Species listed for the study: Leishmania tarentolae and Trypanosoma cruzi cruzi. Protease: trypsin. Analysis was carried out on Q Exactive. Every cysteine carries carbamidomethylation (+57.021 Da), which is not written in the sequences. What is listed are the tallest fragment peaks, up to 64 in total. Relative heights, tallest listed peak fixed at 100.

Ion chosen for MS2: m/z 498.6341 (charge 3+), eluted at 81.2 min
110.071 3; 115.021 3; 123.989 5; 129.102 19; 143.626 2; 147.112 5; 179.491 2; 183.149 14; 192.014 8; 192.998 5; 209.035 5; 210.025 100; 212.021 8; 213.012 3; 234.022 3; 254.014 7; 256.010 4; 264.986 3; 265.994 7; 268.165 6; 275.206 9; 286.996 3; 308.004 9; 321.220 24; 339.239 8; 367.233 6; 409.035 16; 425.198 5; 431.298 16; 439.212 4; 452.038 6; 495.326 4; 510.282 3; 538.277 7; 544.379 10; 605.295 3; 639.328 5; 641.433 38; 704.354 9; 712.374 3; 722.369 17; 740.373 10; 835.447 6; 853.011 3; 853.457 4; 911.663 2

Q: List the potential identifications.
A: VGMHITTIPIGVKK
P(correct): 0.99

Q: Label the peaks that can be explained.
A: 110.071 = Imm-H, 129.102 = a2, 147.112 = y1, 268.165 = internal-PIG, 275.206 = y2, 321.220 = y6^2+, 367.233 = internal-PIGV, 425.198 = b4, 431.298 = y4, 439.212 = internal-GMHI, 495.326 = internal-PIGVK, 510.282 = a5, 538.277 = b5, 544.379 = y5, 639.328 = b6, 641.433 = y6, 712.374 = a7, 722.369 = b7-H2O, 740.373 = b7, 835.447 = b8-H2O, 853.457 = b8

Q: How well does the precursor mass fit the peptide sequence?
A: Error in ppm: +0.3 (calculated m/z 498.6339).